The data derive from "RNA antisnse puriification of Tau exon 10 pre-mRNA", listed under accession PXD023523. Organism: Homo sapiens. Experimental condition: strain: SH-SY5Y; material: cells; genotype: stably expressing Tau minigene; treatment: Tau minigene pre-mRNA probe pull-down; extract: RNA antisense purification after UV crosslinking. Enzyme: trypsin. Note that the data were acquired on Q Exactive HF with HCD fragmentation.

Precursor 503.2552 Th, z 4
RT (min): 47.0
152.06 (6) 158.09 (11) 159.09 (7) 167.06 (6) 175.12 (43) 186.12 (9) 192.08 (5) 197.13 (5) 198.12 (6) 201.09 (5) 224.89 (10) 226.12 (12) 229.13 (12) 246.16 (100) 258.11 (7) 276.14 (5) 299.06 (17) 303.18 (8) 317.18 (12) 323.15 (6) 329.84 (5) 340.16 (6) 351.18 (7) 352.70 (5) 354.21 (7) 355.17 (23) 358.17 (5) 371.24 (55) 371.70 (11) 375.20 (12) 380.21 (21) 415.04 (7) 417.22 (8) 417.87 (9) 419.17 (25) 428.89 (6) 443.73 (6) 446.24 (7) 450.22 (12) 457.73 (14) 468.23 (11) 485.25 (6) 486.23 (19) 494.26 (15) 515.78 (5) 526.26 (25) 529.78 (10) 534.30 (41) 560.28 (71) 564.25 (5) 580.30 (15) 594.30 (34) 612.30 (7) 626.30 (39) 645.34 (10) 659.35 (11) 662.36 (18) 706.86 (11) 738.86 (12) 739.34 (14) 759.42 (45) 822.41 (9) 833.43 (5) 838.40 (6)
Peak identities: 158.09 y1-NH3 | 175.12 y1 | 186.12 y3++ | 197.13 int. PV | 198.12 int. PQ-CO | 201.09 b3-H2O++ | 226.12 int. PQ | 351.18 b8+++ | 354.21 y3-NH3 | 355.17 b3-CH4SO | 371.24 y3 | 371.70 y6-NH3++ | 380.21 y6++ | 417.87 b10+++ | 419.17 b3 | 450.22 b11+++ | 457.73 b7++ | 526.26 b8++ | 534.30 y4 | 626.30 b10++ | 645.34 y5-NH3 | 662.36 y5 | 738.86 b12++ | 759.42 y6
Suggested sequence: RM(+15.99)DERPIHAEPQYPVR - confident
Mods: oxidation on M2 | Elemental formula: C86H136N28O26S | Precursor error: +0.8 ppm | Explained intensity: 47% | Bond coverage: 8 of 15 | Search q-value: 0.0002 | Protein match: Cadherin-2 (CDH2, P19022) | Protein positions: 808-823 | Residues whose order the peaks leave open: R1-D3, E4-I7, A9-E10, P14-V15